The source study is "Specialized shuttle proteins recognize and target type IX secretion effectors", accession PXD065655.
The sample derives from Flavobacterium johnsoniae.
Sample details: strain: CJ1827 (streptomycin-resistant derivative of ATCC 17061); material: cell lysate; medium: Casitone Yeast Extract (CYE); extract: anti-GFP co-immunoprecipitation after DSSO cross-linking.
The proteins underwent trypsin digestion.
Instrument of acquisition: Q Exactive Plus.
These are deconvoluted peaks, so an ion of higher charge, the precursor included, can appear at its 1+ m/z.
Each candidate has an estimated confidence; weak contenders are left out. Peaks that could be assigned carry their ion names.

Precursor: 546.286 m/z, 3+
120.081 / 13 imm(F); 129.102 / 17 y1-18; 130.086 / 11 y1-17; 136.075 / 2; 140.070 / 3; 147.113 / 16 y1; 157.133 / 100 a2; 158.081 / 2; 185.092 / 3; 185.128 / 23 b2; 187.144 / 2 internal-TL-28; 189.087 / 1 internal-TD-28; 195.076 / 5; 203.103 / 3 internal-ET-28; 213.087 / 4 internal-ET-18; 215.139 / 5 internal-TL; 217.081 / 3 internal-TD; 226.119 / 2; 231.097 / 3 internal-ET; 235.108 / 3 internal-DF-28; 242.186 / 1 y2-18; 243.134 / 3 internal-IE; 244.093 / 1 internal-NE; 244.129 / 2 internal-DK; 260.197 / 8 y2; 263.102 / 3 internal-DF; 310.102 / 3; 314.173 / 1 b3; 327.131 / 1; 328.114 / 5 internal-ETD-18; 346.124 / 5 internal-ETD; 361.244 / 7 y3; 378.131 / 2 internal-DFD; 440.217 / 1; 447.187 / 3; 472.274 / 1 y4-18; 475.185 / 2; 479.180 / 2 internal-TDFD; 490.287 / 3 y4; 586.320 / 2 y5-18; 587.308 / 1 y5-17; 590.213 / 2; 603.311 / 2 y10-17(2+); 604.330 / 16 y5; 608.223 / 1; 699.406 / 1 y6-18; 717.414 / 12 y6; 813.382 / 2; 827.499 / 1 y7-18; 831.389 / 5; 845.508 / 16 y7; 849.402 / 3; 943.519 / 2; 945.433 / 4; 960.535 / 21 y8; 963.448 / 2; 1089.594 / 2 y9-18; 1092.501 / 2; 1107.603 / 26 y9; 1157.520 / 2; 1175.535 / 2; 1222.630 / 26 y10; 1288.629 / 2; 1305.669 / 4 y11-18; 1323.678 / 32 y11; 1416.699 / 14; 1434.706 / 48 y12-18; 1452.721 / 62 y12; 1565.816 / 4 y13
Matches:
#1 AIETDFDKINETLK | 99%
Modified residues: none; Calculated mass: 1635.8356 Da; Backbone bonds with an ion: 13 of 13; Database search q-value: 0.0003; Precursor neutral mass: 1635.836 Da